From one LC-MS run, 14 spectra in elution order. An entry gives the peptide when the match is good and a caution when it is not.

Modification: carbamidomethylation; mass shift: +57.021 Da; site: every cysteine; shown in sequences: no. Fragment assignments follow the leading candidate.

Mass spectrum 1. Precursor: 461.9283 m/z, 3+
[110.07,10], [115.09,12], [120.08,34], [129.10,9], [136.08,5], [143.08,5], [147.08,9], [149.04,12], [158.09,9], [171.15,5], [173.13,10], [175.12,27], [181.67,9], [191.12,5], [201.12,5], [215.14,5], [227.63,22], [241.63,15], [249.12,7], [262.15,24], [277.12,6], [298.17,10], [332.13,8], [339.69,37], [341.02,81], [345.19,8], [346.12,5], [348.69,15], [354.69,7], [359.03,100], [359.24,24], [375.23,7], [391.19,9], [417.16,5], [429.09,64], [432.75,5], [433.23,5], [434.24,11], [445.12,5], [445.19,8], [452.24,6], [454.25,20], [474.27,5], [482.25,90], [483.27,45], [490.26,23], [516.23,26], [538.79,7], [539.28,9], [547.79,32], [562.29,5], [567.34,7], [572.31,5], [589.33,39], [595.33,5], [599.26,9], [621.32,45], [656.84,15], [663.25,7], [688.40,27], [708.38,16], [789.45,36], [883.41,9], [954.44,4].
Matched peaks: 175.12 (y1 +R), 262.15 (y2 +S), 391.19 (y3 +E), 490.26 (y4 +V), 589.33 (y5 +V), 688.40 (y6 +V), 789.45 (y7 +T), 345.19 (b3 +RTS), 482.25 (b4 +H), 241.63 (b4++), 595.33 (b5 +I), 298.17 (b5++), 348.69 (b6++ +T), 158.09 (y1-NH3), 572.31 (y5-NH3), 339.69 (b6-H2O++), 454.25 (a4), 567.34 (a5), 110.07 (imm H)
Peptide: RTSHITVVVESR
Confidence: 99%
PTMs: none; Theoretical neutral mass: 1382.7630 Da; Share of listed intensity explained: 36%; Bonds covered: 9 of 11

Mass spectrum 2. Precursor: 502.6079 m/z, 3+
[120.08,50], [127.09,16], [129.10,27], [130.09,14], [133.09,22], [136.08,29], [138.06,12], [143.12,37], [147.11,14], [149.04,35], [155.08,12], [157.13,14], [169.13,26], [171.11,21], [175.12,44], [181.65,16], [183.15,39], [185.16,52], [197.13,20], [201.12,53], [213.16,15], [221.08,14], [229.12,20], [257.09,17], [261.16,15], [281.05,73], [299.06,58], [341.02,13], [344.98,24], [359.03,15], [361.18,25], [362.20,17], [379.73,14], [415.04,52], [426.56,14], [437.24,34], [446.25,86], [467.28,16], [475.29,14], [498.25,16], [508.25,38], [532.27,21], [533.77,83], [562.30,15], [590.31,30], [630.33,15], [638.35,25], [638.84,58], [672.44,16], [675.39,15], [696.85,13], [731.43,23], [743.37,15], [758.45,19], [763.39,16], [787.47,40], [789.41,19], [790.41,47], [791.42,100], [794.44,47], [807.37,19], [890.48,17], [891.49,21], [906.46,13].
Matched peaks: 147.11 (y1 +K), 261.16 (y2 +N), 362.20 (y3 +T), 475.29 (y4 +I), 638.35 (y5 +Y), 532.27 (y9++), 171.11 (b2 +AV), 129.10 (y1-H2O), 130.09 (y1-NH3), 143.12 (a2), 136.08 (imm Y)
Peptide: AVIGTPEAQYITNK at M+1
Confidence: 90%
PTMs: none; Theoretical neutral mass: 1503.7933 Da; Share of listed intensity explained: 13%; Bonds covered: 7 of 13

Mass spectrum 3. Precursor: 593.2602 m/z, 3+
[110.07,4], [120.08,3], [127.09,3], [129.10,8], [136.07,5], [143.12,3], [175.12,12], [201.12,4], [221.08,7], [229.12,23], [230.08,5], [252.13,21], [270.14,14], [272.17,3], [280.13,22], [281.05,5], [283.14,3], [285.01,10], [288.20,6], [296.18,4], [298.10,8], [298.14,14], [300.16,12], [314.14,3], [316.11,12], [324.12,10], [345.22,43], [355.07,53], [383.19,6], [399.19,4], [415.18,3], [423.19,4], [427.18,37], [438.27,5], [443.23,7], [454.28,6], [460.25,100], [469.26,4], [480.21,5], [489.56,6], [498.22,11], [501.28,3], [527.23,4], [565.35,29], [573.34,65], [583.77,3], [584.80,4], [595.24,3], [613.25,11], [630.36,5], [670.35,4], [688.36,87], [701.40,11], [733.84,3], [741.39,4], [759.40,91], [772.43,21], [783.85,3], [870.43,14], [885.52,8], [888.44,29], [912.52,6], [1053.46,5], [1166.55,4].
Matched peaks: 175.12 (y1 +R), 469.26 (y3 +FF), 1053.46 (y8), 527.23 (y8++), 1166.55 (y9 +L), 583.77 (y9++), 733.84 (y11++ +HY), 489.56 (y11+++), 110.07 (imm H), 120.08 (imm F), 136.07 (imm Y)
Peptide: YM[+15.9949]HYLTGCEHFFR at M+1
Confidence: 40%
Close rivals: anything else (60%)

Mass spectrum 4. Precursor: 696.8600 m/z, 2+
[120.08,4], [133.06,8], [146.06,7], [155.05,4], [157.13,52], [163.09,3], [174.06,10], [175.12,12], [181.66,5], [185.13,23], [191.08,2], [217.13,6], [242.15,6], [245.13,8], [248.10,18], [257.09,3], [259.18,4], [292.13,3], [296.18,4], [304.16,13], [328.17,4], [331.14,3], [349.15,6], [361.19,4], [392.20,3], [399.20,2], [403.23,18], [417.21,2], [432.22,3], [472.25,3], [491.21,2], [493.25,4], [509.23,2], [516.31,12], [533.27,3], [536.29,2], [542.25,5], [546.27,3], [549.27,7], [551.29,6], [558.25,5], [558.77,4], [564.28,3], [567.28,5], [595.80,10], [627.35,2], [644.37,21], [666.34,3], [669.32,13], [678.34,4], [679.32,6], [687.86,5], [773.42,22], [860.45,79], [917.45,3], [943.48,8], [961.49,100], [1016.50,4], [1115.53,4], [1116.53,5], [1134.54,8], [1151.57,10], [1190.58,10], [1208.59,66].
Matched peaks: 175.12 (y1 +R), 304.16 (y2 +E), 403.23 (y3 +V), 516.31 (y4 +I), 644.37 (y5 +Q), 773.42 (y6 +E), 860.45 (y7 +S), 961.49 (y8 +T), 1151.57 (y9 +W[+3.9949]), 1208.59 (y10 +G), 185.13 (b2 +AL), 242.15 (b3 +G), 432.22 (b4 +W[+3.9949]), 533.27 (b5 +T), 627.35 (y5-NH3), 943.48 (y8-H2O), 472.25 (y8-H2O++), 1134.54 (y9-NH3), 567.28 (y9-H2O++), 1190.58 (y10-H2O), 595.80 (y10-H2O++), 157.13 (a2), 687.86 (p-H2O++), 248.10 (int(GW[+3.9949])), 292.13 (int(W[+3.9949]T)), 331.14 (int(GW[+3.9949]T-H2O)), 349.15 (int(GW[+3.9949]T)), 361.19 (int(LGW[+3.9949]))
Peptide: ALGW[+3.9949]TSEQIVER
Confidence: 90%
PTMs: oxidation to kynurenine on W4; Theoretical neutral mass: 1391.7045 Da; Share of listed intensity explained: 76%; Bonds covered: 10 of 11

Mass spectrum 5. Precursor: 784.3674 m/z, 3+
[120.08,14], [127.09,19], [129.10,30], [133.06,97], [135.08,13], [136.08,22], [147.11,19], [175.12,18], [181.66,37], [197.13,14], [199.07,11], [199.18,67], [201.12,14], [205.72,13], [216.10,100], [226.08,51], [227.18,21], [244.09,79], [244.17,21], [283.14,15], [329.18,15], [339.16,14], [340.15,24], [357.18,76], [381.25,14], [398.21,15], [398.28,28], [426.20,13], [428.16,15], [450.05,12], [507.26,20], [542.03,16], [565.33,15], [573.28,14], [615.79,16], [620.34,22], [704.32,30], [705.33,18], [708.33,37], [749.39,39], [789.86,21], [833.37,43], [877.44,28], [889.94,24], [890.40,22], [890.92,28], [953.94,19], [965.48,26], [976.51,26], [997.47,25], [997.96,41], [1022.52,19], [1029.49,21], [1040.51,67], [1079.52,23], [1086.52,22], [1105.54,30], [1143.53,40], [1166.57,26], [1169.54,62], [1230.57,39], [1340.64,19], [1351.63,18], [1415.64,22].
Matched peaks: 147.11 (y1 +K), 704.32 (y5), 1029.49 (y8 +PLD), 1086.52 (y9 +G), 1143.53 (y10 +G), 1230.57 (y11 +S), 615.79 (y11++), 1415.64 (y13 +GQ), 708.33 (y13++), 789.86 (y14++ +Y), 833.37 (y15++ +S), 953.94 (y17++ +QI), 997.47 (y18++ +S), 244.09 (b2 +NE), 357.18 (b3 +L), 129.10 (y1-H2O), 1166.57 (y11-CH4SO), 226.08 (b2-H2O), 339.16 (b3-H2O), 340.15 (b3-NH3), 426.20 (b4-H2O), 216.10 (a2), 329.18 (a3), 201.12 (int(LS)), 136.08 (imm Y)
Peptide: NELSQISYGQSGGPLDCHLM[+15.9949]K at M+1
Confidence: 98%
PTMs: oxidation on M20; Theoretical neutral mass: 2349.0729 Da; Share of listed intensity explained: 45%; Bonds covered: 12 of 20

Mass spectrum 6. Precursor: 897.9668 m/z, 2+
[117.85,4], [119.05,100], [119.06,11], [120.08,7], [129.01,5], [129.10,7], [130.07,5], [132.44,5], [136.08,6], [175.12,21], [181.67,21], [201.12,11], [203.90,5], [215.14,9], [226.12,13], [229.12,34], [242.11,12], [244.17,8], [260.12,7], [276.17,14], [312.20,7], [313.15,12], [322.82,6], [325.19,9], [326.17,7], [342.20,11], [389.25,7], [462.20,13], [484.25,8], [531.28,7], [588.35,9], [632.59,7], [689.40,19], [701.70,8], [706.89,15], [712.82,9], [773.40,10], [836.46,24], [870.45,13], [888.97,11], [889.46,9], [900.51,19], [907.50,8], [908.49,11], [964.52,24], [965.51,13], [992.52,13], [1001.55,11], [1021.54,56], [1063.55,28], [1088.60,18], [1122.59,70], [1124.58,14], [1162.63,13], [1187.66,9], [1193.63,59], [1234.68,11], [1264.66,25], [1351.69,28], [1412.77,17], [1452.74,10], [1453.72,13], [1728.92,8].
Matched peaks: 175.12 (y1 +R), 276.17 (y2 +T), 389.25 (y3 +I), 588.35 (y5 +AQ), 689.40 (y6 +T), 836.46 (y7 +F), 907.50 (y8 +A), 964.52 (y9 +G), 1021.54 (y10 +G), 1122.59 (y11 +T), 1193.63 (y12 +A), 1264.66 (y13 +A), 1351.69 (y14 +S), 1452.74 (y15 +T), 229.12 (b2 +VE), 342.20 (b3 +L), 773.40 (b8), 201.12 (a2), 888.97 (p-NH3++), 215.14 (int(LT)), 242.11 (int(TSA-H2O)), 260.12 (int(TSA)), 120.08 (imm F)
Peptide: VELTSAATGGAFTAQITR at M+1
Confidence: 90%
PTMs: none; Theoretical neutral mass: 1792.9319 Da; Share of listed intensity explained: 48%; Bonds covered: 15 of 17

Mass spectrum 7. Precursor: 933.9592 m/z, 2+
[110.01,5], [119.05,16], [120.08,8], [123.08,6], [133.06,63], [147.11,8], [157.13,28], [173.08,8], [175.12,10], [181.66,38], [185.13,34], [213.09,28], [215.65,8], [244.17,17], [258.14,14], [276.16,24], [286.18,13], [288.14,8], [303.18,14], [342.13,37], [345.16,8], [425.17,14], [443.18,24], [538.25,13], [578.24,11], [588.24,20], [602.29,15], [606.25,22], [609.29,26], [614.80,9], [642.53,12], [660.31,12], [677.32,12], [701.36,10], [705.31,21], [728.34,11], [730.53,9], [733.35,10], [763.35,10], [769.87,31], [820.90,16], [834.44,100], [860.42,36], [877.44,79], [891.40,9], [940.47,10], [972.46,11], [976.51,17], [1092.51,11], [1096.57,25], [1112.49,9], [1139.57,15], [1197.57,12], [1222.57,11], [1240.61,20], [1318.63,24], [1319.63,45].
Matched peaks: 175.12 (y1 +R), 303.18 (y2 +Q), 677.32 (y6), 877.44 (y8 +TV), 1092.51 (y11 +GTG), 1318.63 (y13 +PE), 733.35 (y14++ +F), 288.14 (b3 +VMG), 860.42 (y8-NH3), 538.25 (y11-NH3++), 602.29 (y12-H2O++), 258.14 (int(GTV)), 120.08 (imm F), 1319.63 (y13 isotope)
Peptide: VMGLFPEGTGTVASTDQR at M+1
Confidence: 80%
Close rivals: anything else (20%)

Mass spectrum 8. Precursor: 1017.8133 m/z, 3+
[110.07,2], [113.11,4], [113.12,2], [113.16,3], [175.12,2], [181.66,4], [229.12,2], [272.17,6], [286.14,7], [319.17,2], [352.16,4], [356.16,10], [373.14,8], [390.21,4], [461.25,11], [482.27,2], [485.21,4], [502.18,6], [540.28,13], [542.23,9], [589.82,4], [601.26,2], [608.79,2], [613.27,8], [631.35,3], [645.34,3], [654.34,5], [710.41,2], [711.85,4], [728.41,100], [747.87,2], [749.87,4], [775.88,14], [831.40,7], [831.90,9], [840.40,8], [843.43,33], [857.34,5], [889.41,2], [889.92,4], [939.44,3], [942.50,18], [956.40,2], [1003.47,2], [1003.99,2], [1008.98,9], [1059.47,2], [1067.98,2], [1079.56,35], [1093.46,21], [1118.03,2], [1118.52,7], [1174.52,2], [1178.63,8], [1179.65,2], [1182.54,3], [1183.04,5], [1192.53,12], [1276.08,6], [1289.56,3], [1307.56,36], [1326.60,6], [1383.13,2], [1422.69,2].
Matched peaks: 175.12 (y1 +R), 272.17 (y2 +P), 749.87 (y13++), 831.40 (y14++ +Y), 939.44 (y16++ +TD), 1003.47 (y17++ +Q), 1067.98 (y18++ +Q[+0.9840]), 1118.52 (y19++ +T), 1183.04 (y20++ +E), 1276.08 (y21++ +W), 1326.60 (y22++ +T), 1383.13 (y23++ +I), 286.14 (b3 +DGI), 1059.47 (y18-NH3++), 1174.52 (y20-NH3++), 482.27 (b5-H2O), 831.90 (y14++ isotope)
Peptide: DGIITWETQ[+0.9840]QTDYPSVGPDRPEYEPR at M+1
Confidence: 75%
Close rivals: DGIITWETQQTDYPSVGPDRPEYEPR at M+2 (5%); DGIITWETQQ[+0.9840]TDYPSVGPDRPEYEPR at M+1 (5%)
The extra dalton could be deamidation or an isotope peak.

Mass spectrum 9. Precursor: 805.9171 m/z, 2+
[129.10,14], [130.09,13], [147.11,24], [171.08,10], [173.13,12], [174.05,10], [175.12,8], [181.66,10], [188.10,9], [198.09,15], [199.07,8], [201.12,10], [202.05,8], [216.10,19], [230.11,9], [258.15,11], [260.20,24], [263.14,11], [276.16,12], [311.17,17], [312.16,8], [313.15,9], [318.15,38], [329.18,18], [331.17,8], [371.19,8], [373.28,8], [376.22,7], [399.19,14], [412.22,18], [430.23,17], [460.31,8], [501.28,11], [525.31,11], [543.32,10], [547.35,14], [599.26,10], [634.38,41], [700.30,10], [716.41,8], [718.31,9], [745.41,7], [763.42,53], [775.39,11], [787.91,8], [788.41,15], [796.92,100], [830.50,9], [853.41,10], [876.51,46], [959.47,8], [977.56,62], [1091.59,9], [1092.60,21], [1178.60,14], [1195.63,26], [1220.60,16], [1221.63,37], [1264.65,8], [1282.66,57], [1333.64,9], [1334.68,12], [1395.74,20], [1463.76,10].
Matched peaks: 147.11 (y1 +K), 260.20 (y2 +L), 373.28 (y3 +L), 460.31 (y4 +S), 547.35 (y5 +S), 634.38 (y6 +S), 763.42 (y7 +E), 876.51 (y8 +L), 977.56 (y9 +T), 1195.63 (y10 +W[+31.9898]), 1282.66 (y11 +S), 1395.74 (y12 +L), 216.10 (b2 +QS), 329.18 (b3 +L), 129.10 (y1-H2O), 130.09 (y1-NH3), 745.41 (y7-H2O), 1178.60 (y10-NH3), 1264.65 (y11-H2O), 198.09 (b2-H2O), 199.07 (b2-NH3), 311.17 (b3-H2O), 312.16 (b3-NH3), 399.19 (b4-NH3), 718.31 (b6-NH3), 188.10 (a2), 796.92 (p-H2O++), 173.13 (int(SL-CO)), 201.12 (int(SL))
Peptide: QSLSW[+31.9898]TLESSSLLK
Confidence: 90%
PTMs: dioxidation on W5; Theoretical neutral mass: 1609.8199 Da; Share of listed intensity explained: 61%; Bonds covered: 12 of 13

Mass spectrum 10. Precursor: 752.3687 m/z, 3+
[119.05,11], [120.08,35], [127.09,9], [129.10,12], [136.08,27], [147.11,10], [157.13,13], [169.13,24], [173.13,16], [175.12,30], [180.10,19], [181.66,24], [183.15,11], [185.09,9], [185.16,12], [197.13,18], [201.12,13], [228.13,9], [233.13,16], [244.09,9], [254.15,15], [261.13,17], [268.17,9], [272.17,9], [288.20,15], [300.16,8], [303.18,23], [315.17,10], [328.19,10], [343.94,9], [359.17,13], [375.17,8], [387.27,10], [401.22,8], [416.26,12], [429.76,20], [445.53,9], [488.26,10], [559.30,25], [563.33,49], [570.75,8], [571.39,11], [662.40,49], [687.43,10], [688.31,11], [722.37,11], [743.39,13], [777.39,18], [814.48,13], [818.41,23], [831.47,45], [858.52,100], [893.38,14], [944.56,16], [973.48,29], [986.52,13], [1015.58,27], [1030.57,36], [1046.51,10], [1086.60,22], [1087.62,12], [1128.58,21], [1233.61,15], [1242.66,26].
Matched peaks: 175.12 (y1 +R), 303.18 (y3 +AG), 416.26 (y4 +I), 563.33 (y5 +F), 662.40 (y6 +V), 858.52 (y8 +PV), 429.76 (y8++), 1030.57 (y10 +GD), 261.13 (b2 +M[+15.9949]I), 375.17 (b3 +N), 488.26 (b4 +L), 559.30 (b5 +A), 197.13 (b2-CH4SO), 233.13 (a2), 120.08 (imm F), 136.08 (imm Y)
Peptide: M[+15.9949]INLAYDDNGTGDPVVFIAGR at M+1
Confidence: 95%
PTMs: oxidation on M1; Theoretical neutral mass: 2253.0736 Da; Share of listed intensity explained: 41%; Bonds covered: 11 of 20

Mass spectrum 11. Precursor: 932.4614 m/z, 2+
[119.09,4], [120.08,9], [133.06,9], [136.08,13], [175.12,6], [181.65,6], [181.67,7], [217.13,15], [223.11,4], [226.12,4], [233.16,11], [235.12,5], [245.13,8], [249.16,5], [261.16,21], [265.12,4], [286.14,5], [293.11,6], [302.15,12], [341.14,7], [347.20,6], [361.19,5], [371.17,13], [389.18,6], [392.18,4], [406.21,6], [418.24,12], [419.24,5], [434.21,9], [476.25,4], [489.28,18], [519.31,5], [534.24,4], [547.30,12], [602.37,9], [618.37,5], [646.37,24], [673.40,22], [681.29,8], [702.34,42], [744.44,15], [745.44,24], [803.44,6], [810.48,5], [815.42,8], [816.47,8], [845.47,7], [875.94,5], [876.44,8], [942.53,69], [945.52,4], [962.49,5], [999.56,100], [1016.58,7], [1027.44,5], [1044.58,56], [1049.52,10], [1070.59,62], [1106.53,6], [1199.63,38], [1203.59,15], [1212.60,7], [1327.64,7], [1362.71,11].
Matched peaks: 476.25 (y5), 702.34 (y7 +PE), 815.42 (y8 +L), 962.49 (y9 +F), 1049.52 (y10 +S), 1212.60 (y11 +Y), 1327.64 (y12 +D), 261.16 (b2 +FL), 233.16 (a2), 120.08 (imm F), 136.08 (imm Y)
Peptide: FLLYDYSFLPEGANSK
Confidence: 99%
PTMs: none; Theoretical neutral mass: 1862.9091 Da; Share of listed intensity explained: 16%; Bonds covered: 8 of 15; Peptide ends: one end was not made by the enzyme

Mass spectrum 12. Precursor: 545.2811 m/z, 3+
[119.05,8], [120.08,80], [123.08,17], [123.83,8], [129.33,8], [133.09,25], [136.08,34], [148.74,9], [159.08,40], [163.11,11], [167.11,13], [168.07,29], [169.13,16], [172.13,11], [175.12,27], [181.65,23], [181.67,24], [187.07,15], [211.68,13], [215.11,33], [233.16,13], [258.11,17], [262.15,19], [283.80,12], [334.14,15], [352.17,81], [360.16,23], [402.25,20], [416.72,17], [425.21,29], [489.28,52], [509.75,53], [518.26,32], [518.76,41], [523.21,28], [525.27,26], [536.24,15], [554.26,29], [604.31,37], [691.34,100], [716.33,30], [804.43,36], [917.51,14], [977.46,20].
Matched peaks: 175.12 (y1 +R), 402.25 (y4 +GIG), 489.28 (y5 +S), 604.31 (y6 +D), 691.34 (y7 +S), 804.43 (y8 +L), 917.51 (y9 +L), 360.16 (b3 +LMD), 716.33 (b6 +VQE)
Peptide: LMDVQELLSDSGIGR at M+1
Confidence: 99%
PTMs: none; Theoretical neutral mass: 1631.8189 Da; Share of listed intensity explained: 28%; Bonds covered: 8 of 14

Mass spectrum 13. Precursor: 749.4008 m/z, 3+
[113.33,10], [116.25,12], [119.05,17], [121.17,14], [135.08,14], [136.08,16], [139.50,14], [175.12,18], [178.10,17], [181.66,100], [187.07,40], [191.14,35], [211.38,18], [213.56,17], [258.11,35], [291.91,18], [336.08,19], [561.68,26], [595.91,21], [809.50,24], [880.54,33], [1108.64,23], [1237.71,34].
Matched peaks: 175.12 (y1 +R), 809.50 (y7), 880.54 (y8 +A), 1108.64 (y10 +EV), 1237.71 (y11 +E), 187.07 (b2 +GE), 258.11 (b3 +A), 136.08 (imm Y)
Peptide: GEAVYIFDLEEVATVIALHR at M+1
Confidence: 90%
PTMs: none; Theoretical neutral mass: 2244.1790 Da; Share of listed intensity explained: 39%; Bonds covered: 7 of 19

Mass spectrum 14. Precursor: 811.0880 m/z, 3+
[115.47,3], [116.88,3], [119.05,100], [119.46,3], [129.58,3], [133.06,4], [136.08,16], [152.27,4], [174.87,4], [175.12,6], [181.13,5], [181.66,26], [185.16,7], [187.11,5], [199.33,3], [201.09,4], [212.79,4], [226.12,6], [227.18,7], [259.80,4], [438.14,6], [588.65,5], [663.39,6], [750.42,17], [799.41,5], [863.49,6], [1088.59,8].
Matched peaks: 175.12 (y1 +R), 663.39 (y5), 750.42 (y6 +S), 863.49 (y7 +L), 227.18 (b2 +LL), 799.41 (b8), 136.08 (imm Y)
Peptide: LLVAEASDIAEEYYLSFLLDR at M+1
Confidence: 90%
PTMs: none; Theoretical neutral mass: 2429.2366 Da; Share of listed intensity explained: 24%; Bonds covered: 6 of 20

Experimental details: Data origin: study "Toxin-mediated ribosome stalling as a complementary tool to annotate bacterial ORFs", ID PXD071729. Taxon: Mycobacterium tuberculosis H37Rv. Protein cleavage by trypsin. Instrument for these spectra: Orbitrap Eclipse.